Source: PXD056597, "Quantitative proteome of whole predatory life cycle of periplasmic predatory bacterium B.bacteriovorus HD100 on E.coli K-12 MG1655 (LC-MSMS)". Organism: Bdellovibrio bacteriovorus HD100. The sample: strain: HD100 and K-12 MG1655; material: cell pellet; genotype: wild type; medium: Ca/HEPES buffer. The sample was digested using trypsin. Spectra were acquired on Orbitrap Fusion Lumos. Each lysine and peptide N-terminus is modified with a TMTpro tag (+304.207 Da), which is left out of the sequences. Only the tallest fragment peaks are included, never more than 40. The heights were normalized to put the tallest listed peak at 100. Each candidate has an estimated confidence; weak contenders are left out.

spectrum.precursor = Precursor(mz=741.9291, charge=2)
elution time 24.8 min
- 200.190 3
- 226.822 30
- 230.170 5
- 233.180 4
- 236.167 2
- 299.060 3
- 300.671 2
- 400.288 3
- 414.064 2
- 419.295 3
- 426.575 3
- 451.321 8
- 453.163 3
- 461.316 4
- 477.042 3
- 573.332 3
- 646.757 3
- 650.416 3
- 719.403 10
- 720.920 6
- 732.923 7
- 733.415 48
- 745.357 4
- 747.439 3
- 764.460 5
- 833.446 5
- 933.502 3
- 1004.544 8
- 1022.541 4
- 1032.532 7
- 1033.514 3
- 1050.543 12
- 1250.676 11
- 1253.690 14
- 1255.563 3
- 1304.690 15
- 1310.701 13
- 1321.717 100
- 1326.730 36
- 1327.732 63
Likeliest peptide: REENQAK 90%
Modified residues: only the fixed ones
Molecular formula: C50[13C]14H109N15[15N]4O20
Theoretical neutral mass: 1481.8447 Da
Mass error: -0.7 ppm
Bonds covered: 4 of 6
Protein's organism: Bdellovibrio bacteriovorus
Matched peaks:
y1	451.321
b1	461.316
b2-NH3	573.332
y3	650.416
b3	719.403
p-H2O++	732.923
p-NH3++	733.415
y4-NH3	747.439
y4	764.460
b4	833.446
y6-H2O	1004.544
y6	1022.541
b6	1032.532